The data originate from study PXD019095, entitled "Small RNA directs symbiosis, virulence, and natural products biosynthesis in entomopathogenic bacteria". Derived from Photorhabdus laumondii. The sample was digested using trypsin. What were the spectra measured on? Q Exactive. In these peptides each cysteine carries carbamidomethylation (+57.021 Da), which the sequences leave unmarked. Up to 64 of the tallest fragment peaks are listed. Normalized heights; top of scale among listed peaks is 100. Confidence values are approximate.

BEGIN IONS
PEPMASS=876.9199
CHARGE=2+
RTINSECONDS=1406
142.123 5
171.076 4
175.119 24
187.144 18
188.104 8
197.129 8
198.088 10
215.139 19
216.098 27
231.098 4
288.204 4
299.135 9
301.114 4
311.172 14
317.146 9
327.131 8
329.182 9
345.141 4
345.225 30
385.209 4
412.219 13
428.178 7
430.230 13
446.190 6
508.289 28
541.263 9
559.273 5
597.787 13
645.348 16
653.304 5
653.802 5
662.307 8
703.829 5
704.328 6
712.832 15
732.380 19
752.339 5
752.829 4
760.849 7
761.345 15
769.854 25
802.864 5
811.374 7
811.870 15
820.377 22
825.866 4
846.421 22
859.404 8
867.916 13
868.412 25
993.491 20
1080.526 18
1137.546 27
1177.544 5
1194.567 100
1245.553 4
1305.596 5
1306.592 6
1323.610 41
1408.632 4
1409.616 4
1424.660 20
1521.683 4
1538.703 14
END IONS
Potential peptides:
  ITNTEGGSFNSHYGIR (very strong, 99%)
Formula: C75H113N23O26 | Theoretical neutral mass: 1751.8227 Da | Bonds covered: 15 of 15 | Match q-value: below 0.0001 | Protein's organism: Photorhabdus laumondii | Order not shown by the fragments: none
What each peak is:
| m/z | ion |
|---|---|
| 175.119 | y1+ |
| 187.144 | a2+ |
| 188.104 | internal TN-CO |
| 197.129 | b2-H2O+ |
| 198.088 | internal TN-H2O |
| 215.139 | b2+ |
| 216.098 | internal TN |
| 231.098 | internal TE |
| 288.204 | y2+ |
| 299.135 | internal TNT-H2O |
| 311.172 | b3-H2O+ |
| 317.146 | internal TNT |
| 327.131 | internal NTE-H2O |
| 329.182 | b3+ |
| 345.141 | internal NTE |
| 345.225 | y3+ |
| 412.219 | b4-H2O+ |
| 430.230 | b4+ |
| 446.190 | internal TNTE |
| 508.289 | y4+ |
| 541.263 | b5-H2O+ |
| 559.273 | b5+ |
| 597.787 | y11++ |
| 645.348 | y5+ |
| 653.304 | y12-H2O++ |
| 653.802 | y12-H2O++ 13C |
| 662.307 | y12++ |
| 703.829 | y13-H2O++ |
| 704.328 | y13-H2O++ 13C |
| 712.832 | y13++ |
| 732.380 | y6+ |
| 760.849 | y14-H2O++ |
| 761.345 | y14-NH3++ |
| 769.854 | y14++ |
| 811.374 | y15-H2O++ |
| 811.870 | y15-NH3++ |
| 820.377 | y15++ |
| 846.421 | y7+ |
| 867.916 | prec-H2O++ |
| 868.412 | prec-NH3++ |
| 993.491 | y8+ |
| 1080.526 | y9+ |
| 1137.546 | y10+ |
| 1177.544 | y11-NH3+ |
| 1194.567 | y11+ |
| 1245.553 | b12+ |
| 1305.596 | y12-H2O+ |
| 1306.592 | y12-NH3+ |
| 1323.610 | y12+ |
| 1424.660 | y13+ |
| 1521.683 | y14-NH3+ |
| 1538.703 | y14+ |